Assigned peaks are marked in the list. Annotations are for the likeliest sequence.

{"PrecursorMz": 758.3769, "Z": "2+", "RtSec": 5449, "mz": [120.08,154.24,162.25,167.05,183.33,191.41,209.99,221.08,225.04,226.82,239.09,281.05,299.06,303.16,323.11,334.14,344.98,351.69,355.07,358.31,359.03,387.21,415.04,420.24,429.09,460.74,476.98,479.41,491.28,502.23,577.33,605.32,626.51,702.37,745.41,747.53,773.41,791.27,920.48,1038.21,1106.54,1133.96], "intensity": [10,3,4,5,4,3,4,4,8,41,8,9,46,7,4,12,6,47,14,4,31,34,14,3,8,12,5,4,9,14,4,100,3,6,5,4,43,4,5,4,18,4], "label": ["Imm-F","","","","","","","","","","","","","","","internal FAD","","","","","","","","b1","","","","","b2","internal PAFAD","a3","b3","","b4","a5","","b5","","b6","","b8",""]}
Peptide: (tmtpro)-DANPAFADLMF
Est. probability: 0.99
Elemental formula: C63[13C]7H103N13[15N]2O20S; Precursor error: -0.5 ppm; Intensity explained: 40%; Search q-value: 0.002; Source protein: Major outer membrane protein (Bd0427, Q6MQN4); Residues: 102-112; Order taken from the database: A7-D8, L9-F11

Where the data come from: Proteolysis was carried out with trypsin. These spectra were measured on Orbitrap Fusion Lumos.